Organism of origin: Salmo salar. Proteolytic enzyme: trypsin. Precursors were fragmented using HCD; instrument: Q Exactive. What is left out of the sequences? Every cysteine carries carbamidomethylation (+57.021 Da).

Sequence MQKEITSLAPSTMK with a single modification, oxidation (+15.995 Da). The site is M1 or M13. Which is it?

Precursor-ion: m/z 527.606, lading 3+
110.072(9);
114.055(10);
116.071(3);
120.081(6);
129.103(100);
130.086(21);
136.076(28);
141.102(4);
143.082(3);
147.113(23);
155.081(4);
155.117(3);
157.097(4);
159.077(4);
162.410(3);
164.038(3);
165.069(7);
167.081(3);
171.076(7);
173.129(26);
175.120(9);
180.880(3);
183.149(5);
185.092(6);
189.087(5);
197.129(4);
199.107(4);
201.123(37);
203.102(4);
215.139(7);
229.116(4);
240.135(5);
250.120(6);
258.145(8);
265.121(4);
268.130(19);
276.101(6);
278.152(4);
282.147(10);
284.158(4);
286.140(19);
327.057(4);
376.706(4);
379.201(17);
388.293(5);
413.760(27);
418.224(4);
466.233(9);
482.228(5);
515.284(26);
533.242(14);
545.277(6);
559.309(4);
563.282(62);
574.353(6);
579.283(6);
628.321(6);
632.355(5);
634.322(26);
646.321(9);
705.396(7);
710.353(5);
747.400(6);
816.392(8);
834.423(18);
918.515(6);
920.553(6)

A fit to y3 at 379.201, y5 at 563.282 and y6 at 634.322 is obtained with M1 and not with M13. M1 carries the modification: M[+15.9949]QKEITSLAPSTMK.

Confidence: confident, 99%
Ion assignments:
129.10 → y1-H2O
130.09 → y1-NH3
147.11 → y1
268.13 → int PST-H2O
276.10 → b2
278.15 → y2
282.15 → y5^2+
286.14 → int PST
379.20 → y3
466.23 → y4
533.24 → b4
545.28 → y5-H2O
563.28 → y5
634.32 → y6
646.32 → b5
747.40 → y7
816.39 → b7-H2O